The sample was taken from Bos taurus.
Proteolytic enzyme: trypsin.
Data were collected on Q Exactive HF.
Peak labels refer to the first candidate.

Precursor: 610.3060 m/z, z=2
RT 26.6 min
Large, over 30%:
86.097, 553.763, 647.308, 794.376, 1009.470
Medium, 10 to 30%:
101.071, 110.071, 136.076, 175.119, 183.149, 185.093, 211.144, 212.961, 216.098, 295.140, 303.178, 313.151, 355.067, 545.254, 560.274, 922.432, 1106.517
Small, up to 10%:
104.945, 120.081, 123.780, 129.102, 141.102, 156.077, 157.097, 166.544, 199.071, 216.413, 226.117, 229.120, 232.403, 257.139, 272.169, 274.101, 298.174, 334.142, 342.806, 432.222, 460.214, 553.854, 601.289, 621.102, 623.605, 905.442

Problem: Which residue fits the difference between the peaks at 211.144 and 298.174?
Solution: Here the gap is 87.030, a match for serine (S) with its residue mass of 87.032.

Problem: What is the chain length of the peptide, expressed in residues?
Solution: Length: 10 residues.

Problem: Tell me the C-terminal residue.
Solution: Residue: arginine (R).

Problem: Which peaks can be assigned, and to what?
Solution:
86.097 → imm. L/I
101.071 → imm. Q
120.081 → imm. F
157.097 → internal-PS-28
175.119 → y1
183.149 → a2
185.093 → internal-PS
211.144 → b2
216.098 → internal-SQ
295.140 → internal-PSQ-18
298.174 → b3
303.178 → y2
313.151 → internal-PSQ
432.222 → y3
460.214 → internal-PSQF
545.254 → y9-17^2
553.763 → y9^2
560.274 → y4
647.308 → y5
794.376 → y6
922.432 → y7
1009.470 → y8
1106.517 → y9

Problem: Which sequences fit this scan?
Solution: IPSQFSQEQR 99%

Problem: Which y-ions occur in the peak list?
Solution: y1, y2, y3, y4, y5, y6, y7, y8 and y9.

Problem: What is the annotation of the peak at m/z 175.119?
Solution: m/z 175.119 is labelled y1, which refers to the last residue (R), charge 1+.